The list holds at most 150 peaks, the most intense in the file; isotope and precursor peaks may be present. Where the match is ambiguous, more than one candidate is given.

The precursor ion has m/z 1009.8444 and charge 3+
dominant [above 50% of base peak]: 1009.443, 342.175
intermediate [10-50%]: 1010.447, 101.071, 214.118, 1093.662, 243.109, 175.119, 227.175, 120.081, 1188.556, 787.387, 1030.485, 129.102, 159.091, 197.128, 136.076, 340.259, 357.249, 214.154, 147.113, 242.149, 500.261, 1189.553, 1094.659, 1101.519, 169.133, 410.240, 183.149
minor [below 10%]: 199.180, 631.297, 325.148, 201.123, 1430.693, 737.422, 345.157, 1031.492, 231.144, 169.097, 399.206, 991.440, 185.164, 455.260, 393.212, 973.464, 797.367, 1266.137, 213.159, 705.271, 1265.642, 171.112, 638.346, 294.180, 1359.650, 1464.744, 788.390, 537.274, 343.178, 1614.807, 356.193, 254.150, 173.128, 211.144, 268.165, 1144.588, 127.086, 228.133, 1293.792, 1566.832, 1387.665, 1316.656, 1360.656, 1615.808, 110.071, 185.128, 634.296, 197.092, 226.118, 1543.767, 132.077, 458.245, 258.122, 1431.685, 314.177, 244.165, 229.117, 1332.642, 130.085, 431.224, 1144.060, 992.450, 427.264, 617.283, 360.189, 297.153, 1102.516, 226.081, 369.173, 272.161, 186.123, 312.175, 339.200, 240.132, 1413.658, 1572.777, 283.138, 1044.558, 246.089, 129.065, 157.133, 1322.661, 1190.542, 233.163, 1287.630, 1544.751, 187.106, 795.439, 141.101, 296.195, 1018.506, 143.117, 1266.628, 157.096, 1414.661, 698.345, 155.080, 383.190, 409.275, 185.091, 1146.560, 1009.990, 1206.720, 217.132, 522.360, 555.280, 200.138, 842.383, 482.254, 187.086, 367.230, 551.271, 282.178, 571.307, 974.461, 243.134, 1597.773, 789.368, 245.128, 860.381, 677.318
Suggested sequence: VNQIGSVSESIEAVALAK(+43.01)SAGWGVMTSHR (confidence 0.90)
Mods: carbamylation on K18 | Molecular formula: C129H211N39O43S | Precursor mass error: -4.3 ppm | Intensity explained: 35% | Cleavages seen: 18 of 28 | Residues whose order the peaks leave open: G5-V14, G23-V24
What each peak is:
- y1, 175.119
- y2, 312.175
- y3, 399.206
- y4, 500.261
- y5, 631.297
- y7, 787.387
- y8, 973.464
- y9, 1030.485
- y10, 1101.519
- y10 2+, 551.271
- y11, 1188.556
- y12, 1359.650
- y13, 1430.693
- y14, 1543.767
- y15, 1614.807
- y28 2+, 1464.744
- b2, 214.118
- b3, 342.175
- b4, 455.260
- y13-NH3, 1413.658
- y15-NH3, 1597.773
- b2-NH3, 197.092
- b3-NH3, 325.148
- a2, 186.123
- a3, 314.177
- a4, 427.264
- internal-AVA, 242.149
- internal-WGV, 343.178
- internal-NQI, 356.193
- imm(Q), 101.071
- imm(H), 110.071
- imm(W), 159.091
- y7 iso1, 788.390
- y8 iso1, 974.461
- y9 iso1, 1031.492
- y10 iso1, 1102.516
- y11 iso1, 1189.553
- y12 iso1, 1360.656
- y13-NH3 iso1, 1414.661
- y13 iso1, 1431.685
- y15 iso1, 1615.808

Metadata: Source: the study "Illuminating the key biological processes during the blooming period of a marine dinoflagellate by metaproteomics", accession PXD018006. Sample origin: Prorocentrum donghaiense. Experimental condition: material: cells (field phytoplankton); setting: coastal sea, dinoflagellate bloom area; extract: tryptic peptides, high-pH reversed-phase fraction. The digesting enzyme was trypsin. Instrument: Q Exactive HF; fragmentation: HCD.